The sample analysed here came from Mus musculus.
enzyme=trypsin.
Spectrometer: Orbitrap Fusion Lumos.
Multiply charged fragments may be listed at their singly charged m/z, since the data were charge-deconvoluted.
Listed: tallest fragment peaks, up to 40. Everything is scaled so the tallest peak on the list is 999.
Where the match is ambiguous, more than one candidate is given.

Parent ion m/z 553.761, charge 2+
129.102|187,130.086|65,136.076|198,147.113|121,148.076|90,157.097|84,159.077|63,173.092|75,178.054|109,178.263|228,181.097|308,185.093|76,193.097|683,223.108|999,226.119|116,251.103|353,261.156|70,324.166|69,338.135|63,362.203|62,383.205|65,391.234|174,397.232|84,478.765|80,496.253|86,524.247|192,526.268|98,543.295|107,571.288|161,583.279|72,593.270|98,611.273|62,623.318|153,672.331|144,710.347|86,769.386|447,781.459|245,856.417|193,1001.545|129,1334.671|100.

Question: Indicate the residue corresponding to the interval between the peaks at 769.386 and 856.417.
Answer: With a residue mass of 87.032, serine (S) matches the gap of 87.031.

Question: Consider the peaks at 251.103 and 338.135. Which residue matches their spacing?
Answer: Measured gap 87.032 versus residue mass 87.032: a match to serine (S).

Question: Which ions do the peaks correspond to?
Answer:
  223.108 a2
  769.386 y8
  251.103 b2
  136.076 imm Y
  856.417 y9
  524.247 internal PTTSH
  571.288 y6
  623.318 internal PTTSHV
  672.331 y7
  324.166 internal SHV
  383.205 y4
  338.135 b3

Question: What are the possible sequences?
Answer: SYSPTTSHVGA
Posterior probability: 99%

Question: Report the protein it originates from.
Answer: Ribosome biogenesis protein WDR12 (Wdr12, Q9JJA4), residues 413 to 423.